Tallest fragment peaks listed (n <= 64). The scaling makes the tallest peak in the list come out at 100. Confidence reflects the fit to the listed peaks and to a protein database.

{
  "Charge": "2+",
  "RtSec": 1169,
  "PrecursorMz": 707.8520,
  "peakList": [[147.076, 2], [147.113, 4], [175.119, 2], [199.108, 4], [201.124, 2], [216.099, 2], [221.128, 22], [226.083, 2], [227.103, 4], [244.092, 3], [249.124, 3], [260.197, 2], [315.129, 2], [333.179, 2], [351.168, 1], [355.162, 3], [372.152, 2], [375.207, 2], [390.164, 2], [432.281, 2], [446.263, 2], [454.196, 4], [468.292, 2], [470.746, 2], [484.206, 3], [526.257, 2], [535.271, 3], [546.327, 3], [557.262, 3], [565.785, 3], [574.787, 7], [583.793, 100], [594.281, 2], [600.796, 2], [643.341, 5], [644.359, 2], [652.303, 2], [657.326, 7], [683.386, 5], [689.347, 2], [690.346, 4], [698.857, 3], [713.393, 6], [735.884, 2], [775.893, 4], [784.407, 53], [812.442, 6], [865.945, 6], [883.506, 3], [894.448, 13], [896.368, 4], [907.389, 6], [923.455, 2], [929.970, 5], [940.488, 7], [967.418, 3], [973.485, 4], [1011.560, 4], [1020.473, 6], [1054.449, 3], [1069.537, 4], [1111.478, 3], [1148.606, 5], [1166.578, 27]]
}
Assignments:
ion	m/z
y1 +K	147.113
y2 +I	260.197
y4 +TA	432.281
y5 +N	546.327
y6 +H	683.386
y8 +QE	940.488
y8^2	470.746
y9 +E	1069.537
y9^2	535.271
y10 +P	1166.578
y10^2	583.793
y11^2 +F	657.326
b2 +TF	249.124
y8-NH3	923.455
y9-H2O^2	526.257
y10-H2O^2	574.787
a2	221.128
prec-H2O^2	698.857
PE-CO internal	199.108
NT internal	216.099
PE internal	227.103
PEQ internal	355.162
PEQE internal	484.206
Peptide call: TFPEQEHNTAIK
Probability: 99%
Modified residues: none; Precursor mass error: +0.4 ppm; Explained intensity: 54%; Bonds covered: 9 of 11; Measured neutral mass: 1413.689 Da

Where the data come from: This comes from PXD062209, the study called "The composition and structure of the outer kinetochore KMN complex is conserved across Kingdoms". The specimen is from Arabidopsis thaliana. Protease for the digest: trypsin. Instrument = Q Exactive.